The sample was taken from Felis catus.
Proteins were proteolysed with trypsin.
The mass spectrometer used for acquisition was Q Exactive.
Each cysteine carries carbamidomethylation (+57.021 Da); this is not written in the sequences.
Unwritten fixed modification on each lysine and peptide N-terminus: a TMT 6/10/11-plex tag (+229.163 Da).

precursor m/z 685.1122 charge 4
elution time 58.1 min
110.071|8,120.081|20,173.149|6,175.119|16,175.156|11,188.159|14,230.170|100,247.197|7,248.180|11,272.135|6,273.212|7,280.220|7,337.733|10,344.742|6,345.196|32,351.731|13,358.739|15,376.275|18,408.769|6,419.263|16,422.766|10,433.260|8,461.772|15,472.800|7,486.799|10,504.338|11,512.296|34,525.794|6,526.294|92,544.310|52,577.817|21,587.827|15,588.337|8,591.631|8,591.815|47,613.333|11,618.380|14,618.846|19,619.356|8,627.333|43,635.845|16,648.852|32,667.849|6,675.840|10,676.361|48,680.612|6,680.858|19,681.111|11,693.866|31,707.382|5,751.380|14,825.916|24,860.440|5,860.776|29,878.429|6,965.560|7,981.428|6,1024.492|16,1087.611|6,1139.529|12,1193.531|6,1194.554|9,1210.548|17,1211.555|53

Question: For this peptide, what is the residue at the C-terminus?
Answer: Lysine, i.e. K.

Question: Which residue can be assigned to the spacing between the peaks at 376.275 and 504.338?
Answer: Delta = 128.063; match: glutamine (Q) (residue mass 128.059).

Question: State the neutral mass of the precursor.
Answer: It comes to 2736.420 Da, via (m/z − 1.00728) × 4.

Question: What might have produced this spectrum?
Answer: KEQQDSPDDRDSFLNQK 99%

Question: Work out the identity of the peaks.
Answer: 120.08 [immonium F], 230.17 [cleaved tag], 358.74 [b2++], 376.28 [y1], 422.77 [b3++], 486.80 [b4++], 504.34 [y2], 544.31 [b5++], 587.83 [b6++], 591.63 [b11+++], 618.38 [y3], 618.85 [y8++], 667.85 [y9-NH3++], 676.36 [y9++], 680.61 [precursor-H2O++++], 680.86 [precursor-NH3++++], 681.11 [precursor-NH3++++ iso1], 693.87 [b8++], 751.38 [b9++], 825.92 [y12++], 878.43 [b11-NH3++], 965.56 [y6], 1087.61 [b5]

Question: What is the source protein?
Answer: Serpin domain-containing protein (SERPINF2, A0ABI8AJH7), residues 453 to 469.

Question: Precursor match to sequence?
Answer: Computed m/z 685.1145, giving -3.3 ppm error.

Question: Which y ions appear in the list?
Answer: y1, y2, y3, y6, y8, y9 and y12.